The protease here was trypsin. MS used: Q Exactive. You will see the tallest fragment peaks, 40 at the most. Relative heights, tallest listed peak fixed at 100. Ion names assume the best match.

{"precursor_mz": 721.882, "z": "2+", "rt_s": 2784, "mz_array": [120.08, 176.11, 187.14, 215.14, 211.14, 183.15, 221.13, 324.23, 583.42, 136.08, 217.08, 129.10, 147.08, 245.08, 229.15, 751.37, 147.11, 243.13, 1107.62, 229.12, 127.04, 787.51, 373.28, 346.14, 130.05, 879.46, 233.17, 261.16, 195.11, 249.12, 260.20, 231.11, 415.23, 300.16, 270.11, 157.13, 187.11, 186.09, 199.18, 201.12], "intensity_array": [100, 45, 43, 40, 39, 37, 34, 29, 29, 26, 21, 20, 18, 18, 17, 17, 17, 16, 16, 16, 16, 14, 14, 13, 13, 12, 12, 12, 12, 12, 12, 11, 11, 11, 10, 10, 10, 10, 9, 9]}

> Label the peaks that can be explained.
120.08: imm(F), 221.13: a(2), 324.23: internal PII, 583.42: y(5), 136.08: imm(Y), 129.10: y(1)-18, 147.11: y(1), 787.51: y(7), 373.28: y(3), 346.14: b(3)-18, 249.12: b(2), 260.20: y(2), 231.11: b(2)-18, 415.23: internal GFPI

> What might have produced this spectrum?
- FTDEYGFPIIIK [99%]

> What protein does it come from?
Pyruvate carboxylase (AA0117_g6085, A0A177DP67, Alternaria alternata), residues 194 to 205 (other genes whose proteins hold it: 1).